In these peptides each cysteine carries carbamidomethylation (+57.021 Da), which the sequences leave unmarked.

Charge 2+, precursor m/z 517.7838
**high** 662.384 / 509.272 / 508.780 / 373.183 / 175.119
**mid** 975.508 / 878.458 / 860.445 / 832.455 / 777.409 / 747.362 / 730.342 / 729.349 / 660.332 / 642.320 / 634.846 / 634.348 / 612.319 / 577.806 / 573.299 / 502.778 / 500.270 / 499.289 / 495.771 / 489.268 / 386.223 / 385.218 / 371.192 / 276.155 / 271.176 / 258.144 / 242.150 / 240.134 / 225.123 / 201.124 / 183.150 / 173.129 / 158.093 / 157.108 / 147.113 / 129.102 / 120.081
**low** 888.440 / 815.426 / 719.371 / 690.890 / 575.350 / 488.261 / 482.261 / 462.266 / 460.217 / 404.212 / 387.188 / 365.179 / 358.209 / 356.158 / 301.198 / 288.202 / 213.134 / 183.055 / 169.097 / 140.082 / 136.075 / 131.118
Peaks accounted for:
175.119  y1+
288.202  y2+
462.266  y4+
575.350  y5+
662.384  y6+
777.409  y7+
878.458  y8+
373.183  b3+
460.217  b4+
573.299  b5+
660.332  b6+
747.362  b7+
860.445  b8+
157.108  y1-H2O+
158.093  y1-NH3+
271.176  y2-NH3+
358.209  y3-NH3+
356.158  b3-NH3+
642.320  b6-H2O+
729.349  b7-H2O+
730.342  b7-NH3+
365.179  b7-H2O++
719.371  a7+
832.455  a8+
508.780  parent-H2O++
509.272  parent-NH3++
173.129  internal SL-CO
201.124  internal SL
Candidates, best first:
* RTDSLSSLR, probability 0.99
PTMs: none | Molecular formula: C41H75N15O16 | Bonds covered: 8 of 8 | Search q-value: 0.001 | Protein match: Beta-crystallin B2 (CRYBB2, P02522) | Position in protein: 90-98 | Residues whose order the peaks leave open: none

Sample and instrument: Origin (species): Bos taurus. The sample: material: lens cortex (laser capture microdissected). The peptides come from proteins digested with trypsin. MS instrument: Q Exactive Plus | fragmentation: HCD.